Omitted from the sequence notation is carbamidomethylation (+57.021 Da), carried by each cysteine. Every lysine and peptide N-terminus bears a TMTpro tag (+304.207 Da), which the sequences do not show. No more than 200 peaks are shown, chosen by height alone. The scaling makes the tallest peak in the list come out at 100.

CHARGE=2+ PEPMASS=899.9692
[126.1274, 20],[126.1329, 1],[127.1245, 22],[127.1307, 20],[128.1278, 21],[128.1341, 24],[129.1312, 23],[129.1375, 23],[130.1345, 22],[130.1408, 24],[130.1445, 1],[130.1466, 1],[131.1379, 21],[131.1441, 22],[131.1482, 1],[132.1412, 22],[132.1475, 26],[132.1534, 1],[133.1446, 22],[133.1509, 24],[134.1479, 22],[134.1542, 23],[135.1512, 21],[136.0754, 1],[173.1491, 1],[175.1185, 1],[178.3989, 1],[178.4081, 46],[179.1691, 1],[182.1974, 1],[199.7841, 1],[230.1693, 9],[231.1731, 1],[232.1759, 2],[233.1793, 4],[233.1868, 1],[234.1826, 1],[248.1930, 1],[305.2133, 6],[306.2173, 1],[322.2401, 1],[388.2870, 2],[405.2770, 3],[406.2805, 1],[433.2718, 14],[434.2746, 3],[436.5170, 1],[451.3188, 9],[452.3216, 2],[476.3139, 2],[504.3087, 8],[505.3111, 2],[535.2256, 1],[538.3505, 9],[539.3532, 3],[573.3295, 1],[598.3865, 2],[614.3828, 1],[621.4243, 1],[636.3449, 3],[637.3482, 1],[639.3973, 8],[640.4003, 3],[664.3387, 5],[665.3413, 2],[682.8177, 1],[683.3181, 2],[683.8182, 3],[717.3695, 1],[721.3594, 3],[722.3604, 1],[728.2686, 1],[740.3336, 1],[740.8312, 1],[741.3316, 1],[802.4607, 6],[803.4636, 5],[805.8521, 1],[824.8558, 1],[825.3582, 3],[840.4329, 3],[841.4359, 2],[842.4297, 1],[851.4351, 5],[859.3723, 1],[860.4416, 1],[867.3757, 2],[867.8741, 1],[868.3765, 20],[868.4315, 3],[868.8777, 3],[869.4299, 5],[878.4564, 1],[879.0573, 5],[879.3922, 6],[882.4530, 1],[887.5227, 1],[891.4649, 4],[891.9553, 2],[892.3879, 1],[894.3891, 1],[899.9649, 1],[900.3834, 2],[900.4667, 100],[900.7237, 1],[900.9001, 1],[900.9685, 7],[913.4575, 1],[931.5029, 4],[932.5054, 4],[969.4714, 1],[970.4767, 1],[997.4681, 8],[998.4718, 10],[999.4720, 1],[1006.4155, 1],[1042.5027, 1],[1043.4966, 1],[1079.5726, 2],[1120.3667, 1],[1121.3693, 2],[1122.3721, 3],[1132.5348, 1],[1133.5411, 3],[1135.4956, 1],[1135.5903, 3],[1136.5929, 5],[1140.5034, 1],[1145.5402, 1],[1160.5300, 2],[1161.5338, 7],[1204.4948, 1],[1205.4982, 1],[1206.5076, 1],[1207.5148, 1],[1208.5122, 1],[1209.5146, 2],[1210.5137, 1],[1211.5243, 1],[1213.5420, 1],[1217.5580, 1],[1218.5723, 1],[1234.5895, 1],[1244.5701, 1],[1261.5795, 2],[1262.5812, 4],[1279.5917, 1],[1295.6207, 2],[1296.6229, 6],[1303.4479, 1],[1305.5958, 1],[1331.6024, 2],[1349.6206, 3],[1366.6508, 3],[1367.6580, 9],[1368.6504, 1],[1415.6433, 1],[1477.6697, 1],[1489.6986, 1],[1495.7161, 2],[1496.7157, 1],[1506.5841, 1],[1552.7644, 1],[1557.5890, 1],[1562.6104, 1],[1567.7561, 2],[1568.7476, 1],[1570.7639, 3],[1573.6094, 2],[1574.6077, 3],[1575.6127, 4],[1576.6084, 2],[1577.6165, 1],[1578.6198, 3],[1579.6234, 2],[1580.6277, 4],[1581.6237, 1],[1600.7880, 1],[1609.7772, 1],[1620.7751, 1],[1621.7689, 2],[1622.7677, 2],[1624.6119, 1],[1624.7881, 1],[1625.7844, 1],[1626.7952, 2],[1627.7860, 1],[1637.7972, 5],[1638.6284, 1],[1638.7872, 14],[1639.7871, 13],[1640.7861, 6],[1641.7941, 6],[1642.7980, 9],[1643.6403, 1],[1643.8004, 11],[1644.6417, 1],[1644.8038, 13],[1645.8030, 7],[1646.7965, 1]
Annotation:
y1 +K	451.32
y2 +S	538.35
y3 +T	639.40
y4 +Y	802.46
y5 +E	931.50
y7 +GF	1135.59
y8 +C	1295.62
y9 +A	1366.65
b1 +Q	433.27
b2 +A	504.31
b3 +C	664.34
b4 +G	721.36
b5 +F	868.43
b6 +E	997.47
b7 +Y	1160.53
b8 +T	1261.58
y9-17	1349.62
a1	405.28
a2	476.31
a3	636.34
a5	840.43
a6	969.47
a7	1132.53
precursor^2+	899.96
immonium Y	136.08
tag ion	305.21
reporter	126.13
reporter	126.13
reporter	127.12
reporter	127.13
reporter	128.13
reporter	128.13
reporter	129.13
reporter	129.14
reporter	130.13
reporter	130.14
reporter	130.14
reporter	130.15
reporter	131.14
reporter	131.14
reporter	131.15
reporter	132.14
reporter	132.15
reporter	132.15
reporter	133.14
reporter	133.15
reporter	134.15
reporter	134.15
reporter	135.15
tag ion isotope	306.22
a1 isotope	406.28
b1 isotope	434.27
y1 isotope	452.32
b2 isotope	505.31
y2 isotope	539.35
a3 isotope	637.35
y3 isotope	640.40
b3 isotope	665.34
b4 isotope	722.36
y4 isotope	803.46
a5 isotope	841.44
y5 isotope	932.51
a6 isotope	970.48
Putative peptide: QACGFEYTSK 99%
Calculated mass: 1797.9217 Da; Mass error: +1.2 ppm; Share of listed intensity explained: 54%; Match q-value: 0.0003; Species: Homo sapiens; Precursor neutral mass: 1797.924 Da; Order not shown by the fragments: none

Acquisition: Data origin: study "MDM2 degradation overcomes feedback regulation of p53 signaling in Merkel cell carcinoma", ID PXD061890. Species sampled: Homo sapiens. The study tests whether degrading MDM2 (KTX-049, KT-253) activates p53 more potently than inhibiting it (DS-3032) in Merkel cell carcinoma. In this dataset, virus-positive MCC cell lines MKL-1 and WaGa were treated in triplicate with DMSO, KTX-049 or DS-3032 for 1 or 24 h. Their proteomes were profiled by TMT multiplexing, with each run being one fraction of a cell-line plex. Digestion protease: trypsin. MS2 spectra: HCD, acquired on Orbitrap Fusion Lumos.